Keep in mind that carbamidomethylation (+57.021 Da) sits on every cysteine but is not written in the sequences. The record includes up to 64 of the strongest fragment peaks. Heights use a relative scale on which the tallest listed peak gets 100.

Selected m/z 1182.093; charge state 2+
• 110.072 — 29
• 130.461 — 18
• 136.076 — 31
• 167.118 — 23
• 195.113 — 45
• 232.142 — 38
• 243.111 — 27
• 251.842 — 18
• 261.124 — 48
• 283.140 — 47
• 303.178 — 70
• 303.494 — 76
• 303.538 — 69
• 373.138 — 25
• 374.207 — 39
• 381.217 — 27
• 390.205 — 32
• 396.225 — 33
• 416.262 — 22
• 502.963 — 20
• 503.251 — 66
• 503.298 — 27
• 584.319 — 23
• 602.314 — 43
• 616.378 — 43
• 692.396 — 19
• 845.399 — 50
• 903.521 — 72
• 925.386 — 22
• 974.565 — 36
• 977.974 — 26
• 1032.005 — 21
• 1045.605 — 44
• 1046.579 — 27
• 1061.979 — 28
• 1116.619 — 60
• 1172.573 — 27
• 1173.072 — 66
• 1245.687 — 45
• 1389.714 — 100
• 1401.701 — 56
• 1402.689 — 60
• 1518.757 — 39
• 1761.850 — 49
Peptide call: (+42.01)-AFLEVNEEGSEAAASTVISIAGR - strong, 90%
Formula: C101H163N27O38 | Explained intensity: 60% | Backbone bonds with an ion: 16 of 22 | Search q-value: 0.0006 | Protein: Antithrombin-III (SERPINC1, P41361) | Location: 404-426 | Residues the ladder does not order: A1-F2, N6-E7, G9-S10, S15-V17, G22-R23
Matched peaks: 232.142: y2 | 243.111: b2-H2O | 261.124: b2 | 303.178: y3 | 373.138: int. NEE | 374.207: b3 | 390.205: int. FLE | 416.262: y4 | 503.251: b4 | 503.298: y5 | 584.319: b5-H2O | 602.314: b5 | 616.378: y6 | 845.399: b7 | 903.521: y9 | 974.565: y10 | 1045.605: y11 | 1116.619: y12 | 1173.072: parent-H2O++ | 1245.687: y13 | 1389.714: y15 | 1518.757: y16 | 1761.850: y18

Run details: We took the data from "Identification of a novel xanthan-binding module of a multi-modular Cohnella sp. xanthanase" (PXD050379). The sample originates from Cohnella sp. Sample details: strain: 56 VKM B-36720; genome: JAZDQE000000000; material: culture supernatant (secretome); extract: in-gel tryptic digest. Enzyme used for proteolysis: trypsin. Acquisition: HCD on Q Exactive HF.